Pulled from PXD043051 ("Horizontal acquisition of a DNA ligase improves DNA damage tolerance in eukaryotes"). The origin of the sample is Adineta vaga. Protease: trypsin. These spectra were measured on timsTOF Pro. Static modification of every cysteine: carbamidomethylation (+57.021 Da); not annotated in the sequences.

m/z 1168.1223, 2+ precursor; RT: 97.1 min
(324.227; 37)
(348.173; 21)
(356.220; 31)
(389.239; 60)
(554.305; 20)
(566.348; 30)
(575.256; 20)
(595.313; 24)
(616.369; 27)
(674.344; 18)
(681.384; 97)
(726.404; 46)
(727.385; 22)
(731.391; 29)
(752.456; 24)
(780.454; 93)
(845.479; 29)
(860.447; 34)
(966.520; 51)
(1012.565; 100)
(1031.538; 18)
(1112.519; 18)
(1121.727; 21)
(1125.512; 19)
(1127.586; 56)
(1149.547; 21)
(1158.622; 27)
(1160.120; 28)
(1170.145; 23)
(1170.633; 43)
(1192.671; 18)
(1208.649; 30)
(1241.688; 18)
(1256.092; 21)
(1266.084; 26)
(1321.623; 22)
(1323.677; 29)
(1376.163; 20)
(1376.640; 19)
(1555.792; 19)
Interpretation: PLLIEDVGEELDPALDNILEK 0.99
Elemental formula: C104H171N23O37 | Theoretical neutral mass: 2334.2206 Da | Precursor error: +4.0 ppm | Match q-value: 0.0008 | Neutral mass: 2334.230 Da | Stretches of unproven order: P1-L3, I4-E5, G8-E9, E10-L11, P13-L15, N17-I18, L19-K21
Assignments: 1012.57 is y9, 681.38 is b6, 780.45 is b7, 389.24 is y3, 1127.59 is y10, 966.52 is b9, 324.23 is b3, 356.22 is internal LIE, 566.35 is b5, 1208.65 is b11, 731.39 is y6, 1323.68 is b12, 616.37 is y5, 752.46 is a7, 1555.79 is y14